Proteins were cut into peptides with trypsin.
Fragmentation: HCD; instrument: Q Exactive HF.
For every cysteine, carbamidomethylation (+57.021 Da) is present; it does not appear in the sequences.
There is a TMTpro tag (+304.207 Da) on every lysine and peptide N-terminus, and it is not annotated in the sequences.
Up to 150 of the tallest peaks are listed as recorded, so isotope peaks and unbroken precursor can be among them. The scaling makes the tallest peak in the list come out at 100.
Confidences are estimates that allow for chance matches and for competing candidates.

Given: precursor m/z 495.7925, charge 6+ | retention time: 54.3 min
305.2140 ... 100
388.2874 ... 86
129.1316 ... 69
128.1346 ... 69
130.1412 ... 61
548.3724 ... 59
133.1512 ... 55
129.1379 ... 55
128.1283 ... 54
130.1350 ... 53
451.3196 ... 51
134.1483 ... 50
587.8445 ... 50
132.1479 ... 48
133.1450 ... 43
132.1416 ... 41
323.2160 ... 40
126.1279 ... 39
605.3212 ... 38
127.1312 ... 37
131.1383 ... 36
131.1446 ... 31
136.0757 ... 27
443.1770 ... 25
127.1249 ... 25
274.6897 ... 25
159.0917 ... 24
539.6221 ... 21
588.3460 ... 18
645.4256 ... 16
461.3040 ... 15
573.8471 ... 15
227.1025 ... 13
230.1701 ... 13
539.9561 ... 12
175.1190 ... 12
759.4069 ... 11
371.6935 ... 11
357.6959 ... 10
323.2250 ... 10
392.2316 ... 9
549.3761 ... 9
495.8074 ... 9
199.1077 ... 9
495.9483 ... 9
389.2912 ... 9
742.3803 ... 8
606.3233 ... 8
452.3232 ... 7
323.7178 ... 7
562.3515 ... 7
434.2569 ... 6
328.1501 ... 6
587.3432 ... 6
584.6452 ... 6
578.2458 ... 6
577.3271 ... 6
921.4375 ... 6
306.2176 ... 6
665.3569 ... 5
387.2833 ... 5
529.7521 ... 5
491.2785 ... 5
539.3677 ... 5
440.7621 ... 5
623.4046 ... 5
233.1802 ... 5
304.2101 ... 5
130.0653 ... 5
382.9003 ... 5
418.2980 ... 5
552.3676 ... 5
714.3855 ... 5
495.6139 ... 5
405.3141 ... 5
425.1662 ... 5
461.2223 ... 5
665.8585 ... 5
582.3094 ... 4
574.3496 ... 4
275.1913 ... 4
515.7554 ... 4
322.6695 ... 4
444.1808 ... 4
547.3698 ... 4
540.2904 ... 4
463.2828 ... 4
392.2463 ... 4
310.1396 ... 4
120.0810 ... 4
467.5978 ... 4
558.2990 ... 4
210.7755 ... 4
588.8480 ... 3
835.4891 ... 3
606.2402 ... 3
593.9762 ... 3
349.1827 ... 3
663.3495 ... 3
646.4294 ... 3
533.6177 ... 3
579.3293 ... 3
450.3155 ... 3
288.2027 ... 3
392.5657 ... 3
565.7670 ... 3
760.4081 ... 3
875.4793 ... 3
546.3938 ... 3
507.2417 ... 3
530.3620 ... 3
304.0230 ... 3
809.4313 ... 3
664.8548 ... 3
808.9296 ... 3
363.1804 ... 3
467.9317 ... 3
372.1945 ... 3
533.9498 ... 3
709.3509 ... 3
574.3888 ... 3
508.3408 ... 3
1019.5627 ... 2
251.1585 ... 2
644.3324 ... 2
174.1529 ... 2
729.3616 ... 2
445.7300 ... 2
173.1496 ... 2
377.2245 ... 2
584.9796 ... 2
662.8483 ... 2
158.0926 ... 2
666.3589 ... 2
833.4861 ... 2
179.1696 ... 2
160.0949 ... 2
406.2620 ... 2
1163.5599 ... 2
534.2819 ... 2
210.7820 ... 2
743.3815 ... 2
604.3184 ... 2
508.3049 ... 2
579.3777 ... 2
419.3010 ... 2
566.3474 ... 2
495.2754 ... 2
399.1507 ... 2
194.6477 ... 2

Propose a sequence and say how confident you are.
1. EGNHKPETDYLKPPK (99%)

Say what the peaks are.
451.3196 (y(1) +K); 548.3724 (y(2) +P); 274.6897 (y(2)^2); 645.4256 (y(3) +P); 323.2160 (y(3)^2); 539.3677 (y(4)^2 +K); 434.2569 (b(1) +E); 491.2785 (b(2) +G); 605.3212 (b(3) +N); 742.3803 (b(4) +H); 371.6935 (b(4)^2); 587.8445 (b(5)^2 +K); 392.2316 (b(5)^3); 467.5978 (b(7)^3 +PE); 808.9296 (b(9)^2 +TD); 539.6221 (b(9)^3); 593.9762 (b(10)^3 +Y); 530.3620 (y(2)-H2O); 363.1804 (b(4)-NH3^2); 579.3293 (b(5)-NH3^2); 406.2620 (a(1)); 463.2828 (a(2)); 577.3271 (a(3)); 714.3855 (a(4)); 199.1077 (int PE-CO); 227.1025 (int PE); 310.1396 (int PET-H2O); 328.1501 (int PET); 443.1770 (int PETD); 546.3938 (int LK); 606.2402 (int PETDY); 136.0757 (immonium Y); 305.2140 (whole tag); 126.1279 (reporter ion); 127.1249 (reporter ion); 127.1312 (reporter ion); 128.1283 (reporter ion); 128.1346 (reporter ion); 129.1316 (reporter ion); 129.1379 (reporter ion); 130.1350 (reporter ion); 130.1412 (reporter ion); 131.1383 (reporter ion); 131.1446 (reporter ion); 132.1416 (reporter ion); 132.1479 (reporter ion); 133.1450 (reporter ion); 133.1512 (reporter ion); 134.1483 (reporter ion); 275.1913 (y(2)^2 M+1); 306.2176 (whole tag M+1); 323.7178 (y(3)^2 M+1); 372.1945 (b(4)^2 M+1); 392.5657 (b(5)^3 M+1); 444.1808 (int PETD M+1); 452.3232 (y(1) M+1); 467.9317 (b(7)^3 M+1); 539.9561 (b(9)^3 M+1); 540.2904 (b(9)^3 M+2); 549.3761 (y(2) M+1); 588.3460 (b(5)^2 M+1); 588.8480 (b(5)^2 M+2); 606.3233 (b(3) M+1); 646.4294 (y(3) M+1); 743.3815 (b(4) M+1); 809.4313 (b(9)^2 M+1)

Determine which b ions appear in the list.
b1, b2, b3, b4, b5, b7, b9 and b10.

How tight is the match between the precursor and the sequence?
The deviation from the calculated m/z of 495.7927 is -0.5 ppm.

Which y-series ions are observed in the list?
y1, y2, y3 and y4.